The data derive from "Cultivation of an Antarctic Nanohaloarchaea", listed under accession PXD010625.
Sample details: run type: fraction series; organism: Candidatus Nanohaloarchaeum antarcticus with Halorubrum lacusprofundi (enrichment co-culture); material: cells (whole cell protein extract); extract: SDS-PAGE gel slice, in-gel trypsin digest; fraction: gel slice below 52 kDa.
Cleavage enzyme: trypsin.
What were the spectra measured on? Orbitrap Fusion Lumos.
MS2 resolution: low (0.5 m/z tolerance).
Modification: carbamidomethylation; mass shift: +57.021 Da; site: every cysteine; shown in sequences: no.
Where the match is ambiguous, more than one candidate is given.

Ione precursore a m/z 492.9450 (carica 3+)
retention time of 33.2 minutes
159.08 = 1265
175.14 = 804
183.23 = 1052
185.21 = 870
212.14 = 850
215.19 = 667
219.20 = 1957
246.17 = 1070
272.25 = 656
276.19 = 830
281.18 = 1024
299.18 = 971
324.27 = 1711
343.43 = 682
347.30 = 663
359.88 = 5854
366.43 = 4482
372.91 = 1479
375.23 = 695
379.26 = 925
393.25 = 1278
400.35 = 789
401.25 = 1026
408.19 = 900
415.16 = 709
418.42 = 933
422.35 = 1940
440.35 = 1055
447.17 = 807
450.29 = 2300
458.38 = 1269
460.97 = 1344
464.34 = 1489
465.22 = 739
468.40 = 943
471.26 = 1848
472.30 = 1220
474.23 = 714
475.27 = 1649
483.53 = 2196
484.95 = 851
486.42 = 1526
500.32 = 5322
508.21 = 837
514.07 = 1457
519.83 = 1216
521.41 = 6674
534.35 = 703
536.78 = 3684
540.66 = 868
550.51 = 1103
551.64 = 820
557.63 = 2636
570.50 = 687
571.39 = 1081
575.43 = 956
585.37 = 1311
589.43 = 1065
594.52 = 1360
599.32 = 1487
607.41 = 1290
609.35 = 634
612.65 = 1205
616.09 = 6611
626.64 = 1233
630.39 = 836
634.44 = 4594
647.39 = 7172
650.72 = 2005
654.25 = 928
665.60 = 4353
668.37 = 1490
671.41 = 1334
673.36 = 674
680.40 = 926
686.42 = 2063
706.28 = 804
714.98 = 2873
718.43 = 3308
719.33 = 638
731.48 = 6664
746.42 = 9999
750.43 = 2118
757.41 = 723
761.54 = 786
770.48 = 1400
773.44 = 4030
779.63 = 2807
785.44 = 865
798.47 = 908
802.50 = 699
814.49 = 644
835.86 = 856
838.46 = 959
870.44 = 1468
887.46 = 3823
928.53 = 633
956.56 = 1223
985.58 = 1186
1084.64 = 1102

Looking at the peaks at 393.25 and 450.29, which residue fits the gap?
Spacing 57.04 -> glycine (G), residue mass 57.02.

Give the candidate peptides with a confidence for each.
{"FVERDVPLAGFVK": "confident"}

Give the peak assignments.
246.17 = y2; 393.25 = y3; 450.29 = y4; 521.41 = y5; 634.44 = y6; 731.48 = y7; 366.43 = y7²⁺; 616.09 = y11²⁺; 665.60 = y12²⁺; 647.39 = b5; 324.27 = b5²⁺; 746.42 = b6; 422.35 = b7²⁺; 956.56 = b8; 1084.64 = b10; 375.23 = y3-H2O; 219.20 = a2

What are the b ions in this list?
b5, b6, b7, b8 and b10.

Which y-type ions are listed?
y2, y3, y4, y5, y6, y7, y11 and y12.